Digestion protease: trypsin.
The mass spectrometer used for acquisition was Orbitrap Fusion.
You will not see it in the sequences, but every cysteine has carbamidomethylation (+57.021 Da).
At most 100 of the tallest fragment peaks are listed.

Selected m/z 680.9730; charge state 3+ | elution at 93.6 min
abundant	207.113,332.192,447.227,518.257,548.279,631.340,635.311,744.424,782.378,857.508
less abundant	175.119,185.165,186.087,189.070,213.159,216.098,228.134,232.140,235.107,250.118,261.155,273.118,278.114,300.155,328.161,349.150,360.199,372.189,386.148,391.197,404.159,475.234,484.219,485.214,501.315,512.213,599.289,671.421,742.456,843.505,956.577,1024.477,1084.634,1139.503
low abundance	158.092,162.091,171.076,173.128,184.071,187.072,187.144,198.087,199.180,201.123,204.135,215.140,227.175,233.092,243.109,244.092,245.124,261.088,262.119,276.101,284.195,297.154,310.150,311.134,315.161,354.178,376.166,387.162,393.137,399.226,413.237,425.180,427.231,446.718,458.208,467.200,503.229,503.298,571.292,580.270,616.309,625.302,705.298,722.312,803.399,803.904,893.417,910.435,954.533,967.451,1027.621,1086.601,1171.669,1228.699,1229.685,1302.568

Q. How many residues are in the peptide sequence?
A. Its length is 18 residues.

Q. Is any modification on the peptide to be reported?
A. No.

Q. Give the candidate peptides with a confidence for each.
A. SFNYLNYDGGQFSTSQGR, 99%

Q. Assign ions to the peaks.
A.
m/z 175.119: y1
m/z 232.140: y2
m/z 360.199: y3
m/z 447.227: y4
m/z 548.279: y5
m/z 635.311: y6
m/z 782.378: y7
m/z 910.435: y8
m/z 967.451: y9
m/z 1024.477: y10
m/z 1139.503: y11
m/z 1302.568: y12
m/z 235.107: b2
m/z 349.150: b3
m/z 512.213: b4
m/z 625.302: b5
m/z 158.092: y1-NH3
m/z 893.417: y8-NH3
m/z 446.718: y8-H2O(2+)
m/z 722.312: b6-NH3
m/z 207.113: a2
m/z 484.219: a4
m/z 243.109: int GGQ
m/z 273.118: int SQG
m/z 391.197: int NYL
m/z 393.137: int NYD
m/z 425.180: int FNY
Probable co-eluting peptide: MGSGAVLLIADAGGK [z=2] - b2 189.070, y2 204.135, y3 261.155, b3 276.101, y4 332.192, b5 404.159, b6 503.229, y6 518.257, b7 616.309, y7 631.340, y8 744.424, y9 857.508, y10 956.577, y12 1084.634, y13 1171.669